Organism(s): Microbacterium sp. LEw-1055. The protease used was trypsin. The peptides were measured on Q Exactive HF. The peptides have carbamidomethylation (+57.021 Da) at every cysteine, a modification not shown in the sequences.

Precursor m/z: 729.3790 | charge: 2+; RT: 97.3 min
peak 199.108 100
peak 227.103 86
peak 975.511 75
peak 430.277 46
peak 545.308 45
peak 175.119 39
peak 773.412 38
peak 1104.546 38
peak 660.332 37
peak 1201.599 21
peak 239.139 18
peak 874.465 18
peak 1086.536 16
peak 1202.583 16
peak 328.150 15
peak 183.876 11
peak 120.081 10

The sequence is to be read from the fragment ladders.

Precursor record: m/z 729.3790 | charge 2+ | neutral mass 1456.743 Da.

y ladder as read from the C-terminus, with water plus a proton (19.018) as the base:
y1 175.119: +156.101 = R
y? 430.277: +255.158 = tentatively R + V, order unknown
y? 545.308: +115.031 = D
y? 660.332: +115.024 = D
y? 773.412: +113.080 = L/I
y? 874.465: +101.053 = T
y? 975.511: +101.046 = T
y? 1104.546: +129.035 = E
y? 1201.599: +97.053 = P
Final y -> MH+: 256.15 = tentatively K + Q, order unknown

From these steps alone: {256.15}PETTLDD{255.158}R. L stands for leucine or isoleucine, which have the same mass.

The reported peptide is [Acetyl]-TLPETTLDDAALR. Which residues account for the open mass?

256.15 Da is [Acetyl]-TL, whose residues add up to 256.142.
255.158 Da is AAL, whose residues add up to 255.158.
Total: 1456.741 Da calculated, 1456.743 Da from the precursor.

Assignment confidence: 99%
Peak assignments: 175.12 y1; 199.11 int(PE-CO); 227.10 int(PE); 239.14 b2-H2O; 328.15 int(PET); 430.28 y4; 545.31 y5; 660.33 y6; 773.41 y7; 874.47 y8; 975.51 y9; 1086.54 y10-H2O; 1104.55 y10; 1201.60 y11